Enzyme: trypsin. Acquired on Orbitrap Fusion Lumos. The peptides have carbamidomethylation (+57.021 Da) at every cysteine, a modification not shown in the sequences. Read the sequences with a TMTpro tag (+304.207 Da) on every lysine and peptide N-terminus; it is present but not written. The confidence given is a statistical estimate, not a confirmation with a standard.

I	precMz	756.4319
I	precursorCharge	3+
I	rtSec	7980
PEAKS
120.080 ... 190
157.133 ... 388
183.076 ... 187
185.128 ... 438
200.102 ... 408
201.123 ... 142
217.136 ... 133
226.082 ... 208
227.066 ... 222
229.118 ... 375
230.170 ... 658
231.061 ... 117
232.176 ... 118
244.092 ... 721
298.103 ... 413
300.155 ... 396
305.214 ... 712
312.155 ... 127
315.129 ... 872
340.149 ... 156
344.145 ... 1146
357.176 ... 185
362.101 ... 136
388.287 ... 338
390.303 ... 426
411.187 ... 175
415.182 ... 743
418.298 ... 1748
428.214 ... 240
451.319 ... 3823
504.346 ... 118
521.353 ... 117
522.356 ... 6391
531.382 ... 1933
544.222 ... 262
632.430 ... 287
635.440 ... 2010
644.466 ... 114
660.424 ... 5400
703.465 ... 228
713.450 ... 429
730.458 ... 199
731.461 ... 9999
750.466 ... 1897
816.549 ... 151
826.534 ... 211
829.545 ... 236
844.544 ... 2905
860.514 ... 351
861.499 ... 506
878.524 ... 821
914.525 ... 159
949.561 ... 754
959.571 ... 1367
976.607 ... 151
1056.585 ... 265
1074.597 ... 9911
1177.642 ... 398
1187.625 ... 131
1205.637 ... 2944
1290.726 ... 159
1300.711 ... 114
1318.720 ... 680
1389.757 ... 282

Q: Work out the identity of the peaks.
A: 731.461: b4, 1074.597: b7, 522.356: y2, 660.424: b3, 451.319: y1, 1205.637: b8, 844.544: b5, 635.440: y3, 531.382: b2, 750.466: y4, 418.298: b1, 959.571: b6, 344.145: int(LDD), 315.129: int(AQD), 878.524: y5, 949.561: y6, 415.182: int(ALDD), 244.092: int(QD), 305.214: intact tag, 1318.720: b9, 861.499: y5-NH3, 185.128: int(AL), 713.450: b4-H2O, 390.303: a1, 200.102: int(AQ), 1177.642: a8, 300.155: int(ALD), 157.133: int(AL-CO), 229.118: int(LD), 860.514: y5-H2O, 632.430: a3, 1389.757: b10, 1056.585: b7-H2O, 428.214: int(LAQD), 703.465: a4, 826.534: b5-H2O, 357.176: int(QDI), 1290.726: a9, 816.549: a5, 201.123: int(LD-CO), 362.101: int(DDM), 1187.625: b8-H2O, 504.346: y2-H2O, 231.061: int(DD), 1300.711: b9-H2O

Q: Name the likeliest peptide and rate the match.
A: LLEALDDMLAQDIAK
Estimated confidence: 99%
Close rivals: none close